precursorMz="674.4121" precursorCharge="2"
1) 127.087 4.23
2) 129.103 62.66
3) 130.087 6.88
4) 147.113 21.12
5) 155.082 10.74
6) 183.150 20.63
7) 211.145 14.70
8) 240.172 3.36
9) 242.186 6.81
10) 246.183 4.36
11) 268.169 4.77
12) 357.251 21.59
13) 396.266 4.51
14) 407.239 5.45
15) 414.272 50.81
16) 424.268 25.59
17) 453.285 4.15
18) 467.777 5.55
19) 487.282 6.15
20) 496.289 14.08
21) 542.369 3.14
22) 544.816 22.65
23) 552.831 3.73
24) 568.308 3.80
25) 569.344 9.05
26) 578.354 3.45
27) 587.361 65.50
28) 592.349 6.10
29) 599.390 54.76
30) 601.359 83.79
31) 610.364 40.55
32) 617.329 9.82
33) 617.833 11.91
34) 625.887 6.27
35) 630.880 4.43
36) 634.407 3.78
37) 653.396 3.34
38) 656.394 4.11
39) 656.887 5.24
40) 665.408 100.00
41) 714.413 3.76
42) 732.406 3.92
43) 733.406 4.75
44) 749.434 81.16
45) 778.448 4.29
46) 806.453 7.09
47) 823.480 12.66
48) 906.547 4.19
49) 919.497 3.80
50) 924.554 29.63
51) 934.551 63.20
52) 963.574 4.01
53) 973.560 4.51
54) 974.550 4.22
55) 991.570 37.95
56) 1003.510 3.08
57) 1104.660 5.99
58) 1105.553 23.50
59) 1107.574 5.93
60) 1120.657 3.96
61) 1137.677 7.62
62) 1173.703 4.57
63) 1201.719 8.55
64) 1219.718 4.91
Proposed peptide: PLGRPLDGKGPIK (99%)
Modified residues: none | Matched intensity: 78% | Protein: ATP synthase subunit alpha (atpA, A0A1M6HP06) | Observed mass: 1346.810 Da | Specificity: one end was not made by the enzyme | Order not shown by the fragments: P5-L6
Fragment matches:
1) 127.087 4.23 [internal GP-CO]
2) 129.103 62.66 [y1-H2O]
3) 130.087 6.88 [y1-NH3]
4) 147.113 21.12 [y1]
5) 155.082 10.74 [internal GP]
6) 183.150 20.63 [a2]
7) 211.145 14.70 [b2]
8) 240.172 3.36 [a3]
9) 242.186 6.81 [y2-H2O]
10) 246.183 4.36 [unknown]
11) 268.169 4.77 [b3]
12) 357.251 21.59 [y3]
13) 396.266 4.51 [unknown]
14) 407.239 5.45 [b4-NH3]
15) 414.272 50.81 [y4]
16) 424.268 25.59 [b4]
17) 453.285 4.15 [unknown]
18) 467.777 5.55 [b9 2+]
19) 487.282 6.15 [b10-H2O 2+]
20) 496.289 14.08 [b10 2+]
21) 542.369 3.14 [y5]
22) 544.816 22.65 [b11 2+]
23) 552.831 3.73 [unknown]
24) 568.308 3.80 [internal PLDGKG]
25) 569.344 9.05 [y11 2+]
26) 578.354 3.45 [unknown]
27) 587.361 65.50 [unknown]
28) 592.349 6.10 [b12-H2O 2+]
29) 599.390 54.76 [y6]
30) 601.359 83.79 [b12 2+]
31) 610.364 40.55 [unknown]
32) 617.329 9.82 [unknown]
33) 617.833 11.91 [unknown]
34) 625.887 6.27 [y12 2+]
35) 630.880 4.43 [unknown]
36) 634.407 3.78 [b6]
37) 653.396 3.34 [unknown]
38) 656.394 4.11 [unknown]
39) 656.887 5.24 [unknown]
40) 665.408 100.00 [p-H2O 2+]
41) 714.413 3.76 [y7]
42) 732.406 3.92 [b7-NH3]
43) 733.406 4.75 [unknown]
44) 749.434 81.16 [b7]
45) 778.448 4.29 [unknown]
46) 806.453 7.09 [b8]
47) 823.480 12.66 [unknown]
48) 906.547 4.19 [y9-H2O]
49) 919.497 3.80 [unknown]
50) 924.554 29.63 [y9]
51) 934.551 63.20 [b9]
52) 963.574 4.01 [a10]
53) 973.560 4.51 [b10-H2O]
54) 974.550 4.22 [b10-NH3]
55) 991.570 37.95 [b10]
56) 1003.510 3.08 [unknown]
57) 1104.660 5.99 [unknown]
58) 1105.553 23.50 [unknown]
59) 1107.574 5.93 [unknown]
60) 1120.657 3.96 [y11-NH3]
61) 1137.677 7.62 [y11]
62) 1173.703 4.57 [unknown]
63) 1201.719 8.55 [b12]
64) 1219.718 4.91 [unknown]

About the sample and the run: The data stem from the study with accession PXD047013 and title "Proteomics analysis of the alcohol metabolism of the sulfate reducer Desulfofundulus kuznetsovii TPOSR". Sample origin: Desulfofundulus sp. TPOSR. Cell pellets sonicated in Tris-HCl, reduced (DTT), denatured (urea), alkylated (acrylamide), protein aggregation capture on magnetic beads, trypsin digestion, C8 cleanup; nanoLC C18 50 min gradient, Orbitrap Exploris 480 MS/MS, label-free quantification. Sample conditions: strain: TPOSR (DSM 110707); genome: GCF_011393055.1; material: cells; treatment: lactate (20 mM) as electron donor; time: mid-exponential phase. Digestion of the proteins employed trypsin. Instrument and fragmentation method: Orbitrap Exploris 480, HCD.